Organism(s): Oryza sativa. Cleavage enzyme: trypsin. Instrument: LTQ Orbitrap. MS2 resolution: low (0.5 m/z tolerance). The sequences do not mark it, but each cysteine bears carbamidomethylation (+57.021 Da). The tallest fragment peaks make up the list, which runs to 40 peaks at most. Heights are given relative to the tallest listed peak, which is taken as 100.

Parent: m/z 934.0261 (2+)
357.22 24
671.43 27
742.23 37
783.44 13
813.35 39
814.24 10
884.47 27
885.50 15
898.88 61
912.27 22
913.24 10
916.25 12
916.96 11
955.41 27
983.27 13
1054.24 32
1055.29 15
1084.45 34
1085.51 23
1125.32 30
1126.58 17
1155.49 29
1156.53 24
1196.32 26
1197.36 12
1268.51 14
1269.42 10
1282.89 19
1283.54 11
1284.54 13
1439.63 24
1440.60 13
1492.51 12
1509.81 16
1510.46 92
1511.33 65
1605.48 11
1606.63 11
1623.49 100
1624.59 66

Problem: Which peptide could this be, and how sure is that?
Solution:
  LQAQSALAEAAAASGVALPK	almost certain

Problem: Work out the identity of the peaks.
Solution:
b18: 1623.49
b17: 1510.46
b18 M+1: 1624.59
b17 M+1: 1511.33
y9: 813.35
y8: 742.23
y12: 1084.45
b11: 1054.24
b12: 1125.32
y13: 1155.49
y7: 671.43
y11: 955.41
y10: 884.47
b13: 1196.32
b16: 1439.63
y3: 357.22
y13 M+1: 1156.53
y12 M+1: 1085.51
b9: 912.27
b11 M+1: 1055.29
y10 M+1: 885.50
y14: 1268.51
b10: 983.27
b16 M+1: 1440.60
b8: 783.44
b13 M+1: 1197.36
b17-H2O: 1492.51
b14: 1283.54
b9 M+1: 913.24
y9 M+1: 814.24
y14 M+1: 1269.42

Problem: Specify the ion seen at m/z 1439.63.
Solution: The m/z 1439.63 peak is b16, meaning the first 16 residues (LQAQSALAEAAAASGV), charge 1+.

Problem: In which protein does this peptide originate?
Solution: Os10g0573800 protein (Os10g0573800, A3C7K0), residues 132 to 151.